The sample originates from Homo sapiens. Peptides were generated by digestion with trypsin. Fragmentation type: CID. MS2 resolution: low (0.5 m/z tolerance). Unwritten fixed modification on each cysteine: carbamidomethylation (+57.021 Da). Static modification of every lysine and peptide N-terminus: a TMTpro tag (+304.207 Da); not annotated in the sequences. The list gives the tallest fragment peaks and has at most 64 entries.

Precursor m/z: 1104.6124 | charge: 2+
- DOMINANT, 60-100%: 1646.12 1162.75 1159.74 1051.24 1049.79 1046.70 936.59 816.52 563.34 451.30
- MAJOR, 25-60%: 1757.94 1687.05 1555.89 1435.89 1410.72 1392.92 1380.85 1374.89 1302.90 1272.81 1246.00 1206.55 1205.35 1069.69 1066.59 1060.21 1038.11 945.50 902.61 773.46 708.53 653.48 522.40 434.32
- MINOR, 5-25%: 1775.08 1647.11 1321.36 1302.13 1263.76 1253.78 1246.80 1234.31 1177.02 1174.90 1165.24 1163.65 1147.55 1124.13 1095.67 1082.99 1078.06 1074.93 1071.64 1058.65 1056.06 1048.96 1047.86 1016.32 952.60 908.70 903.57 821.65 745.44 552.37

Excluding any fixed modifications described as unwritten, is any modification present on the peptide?
No, none to report.

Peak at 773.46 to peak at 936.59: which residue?
With a residue mass of 163.06, tyrosine (Y) matches the gap of 163.13.

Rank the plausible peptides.
EEPIYIITEYMAK
Conf.: 99%

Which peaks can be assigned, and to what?
- 1046.70: y6
- 1049.79: b6
- 1159.74: y7
- 1162.75: b7
- 563.34: b2
- 1646.12: y11
- 816.52: y4
- 936.59: b5
- 451.30: y1
- 773.46: b4
- 1272.81: y8
- 1435.89: y9
- 1392.92: b9
- 1555.89: b10
- 1687.05: b11
- 653.48: y3
- 522.40: y2
- 1757.94: b12
- 434.32: b1
- 1374.89: b9-H2O
- 945.50: y5
- 1047.86: y6 M+1
- 1775.08: y12
- 1163.65: b7 M+1
- 1263.76: b8
- 1647.11: y11 M+1
- 745.44: a4
- 1095.67: p-H2O++

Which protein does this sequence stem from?
Tyrosine-protein kinase Lyn (LYN, P07948), residues 312 to 324.

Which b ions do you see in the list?
b1, b2, b4, b5, b6, b7, b8, b9, b10, b11 and b12.

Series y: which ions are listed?
y1, y2, y3, y4, y5, y6, y7, y8, y9, y11 and y12.